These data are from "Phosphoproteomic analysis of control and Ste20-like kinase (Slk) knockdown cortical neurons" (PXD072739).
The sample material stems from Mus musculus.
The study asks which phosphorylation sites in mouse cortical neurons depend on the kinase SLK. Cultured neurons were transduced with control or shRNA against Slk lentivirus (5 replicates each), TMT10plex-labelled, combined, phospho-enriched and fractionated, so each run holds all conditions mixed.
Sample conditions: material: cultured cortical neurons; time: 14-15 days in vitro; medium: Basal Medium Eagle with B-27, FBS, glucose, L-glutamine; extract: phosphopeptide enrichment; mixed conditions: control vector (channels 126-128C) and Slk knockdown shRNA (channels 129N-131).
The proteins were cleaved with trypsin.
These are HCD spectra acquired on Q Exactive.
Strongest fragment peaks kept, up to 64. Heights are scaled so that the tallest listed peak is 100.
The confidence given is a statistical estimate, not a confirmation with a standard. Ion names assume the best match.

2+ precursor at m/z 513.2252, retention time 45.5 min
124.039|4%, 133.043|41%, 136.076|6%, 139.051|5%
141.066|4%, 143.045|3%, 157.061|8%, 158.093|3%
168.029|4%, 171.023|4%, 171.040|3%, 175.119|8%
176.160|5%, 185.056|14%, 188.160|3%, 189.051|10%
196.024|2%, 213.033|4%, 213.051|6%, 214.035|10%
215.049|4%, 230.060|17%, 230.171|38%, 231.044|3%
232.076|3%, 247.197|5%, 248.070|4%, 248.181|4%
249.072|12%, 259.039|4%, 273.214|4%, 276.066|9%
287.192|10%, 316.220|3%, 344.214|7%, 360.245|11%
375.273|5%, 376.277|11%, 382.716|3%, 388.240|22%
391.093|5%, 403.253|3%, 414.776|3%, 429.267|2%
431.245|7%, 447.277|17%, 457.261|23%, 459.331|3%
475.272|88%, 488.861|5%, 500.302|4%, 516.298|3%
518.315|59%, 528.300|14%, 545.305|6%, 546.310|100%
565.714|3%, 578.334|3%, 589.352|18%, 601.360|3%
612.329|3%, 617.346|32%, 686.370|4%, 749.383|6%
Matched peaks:
y2 +DD	249.072
b1 +[TMT6plex]-G	287.192
b2 +T	388.240
b3 +S	475.272
b4 +A	546.310
b5 +A	617.346
y3-H2O	391.093
b3-H2O	457.261
b4-H2O	528.300
a2	360.245
a3	447.277
a4	518.315
a5	589.352
int. AC[Carbamidomethyl]	232.076
int. C[Carbamidomethyl]D-CO	248.070
int. C[Carbamidomethyl]D	276.066
C(cam) immonium	133.043
whole tag	230.171
Likeliest peptide: [TMT6plex]-GTSAAC[Carbamidomethyl]DD
ID confidence: confident
Modified residues: a TMT 6/10/11-plex tag on the N-terminus and carbamidomethylation on C6 | Formula: C36[13C]4H65N10[15N]O18S | Calculated mass: 1024.4334 Da | Protein match: Phosphatidylinositol transfer protein beta isoform (Pitpnb, Q8JZZ5) | Location: 265-272 | Neutral mass: 1024.436 Da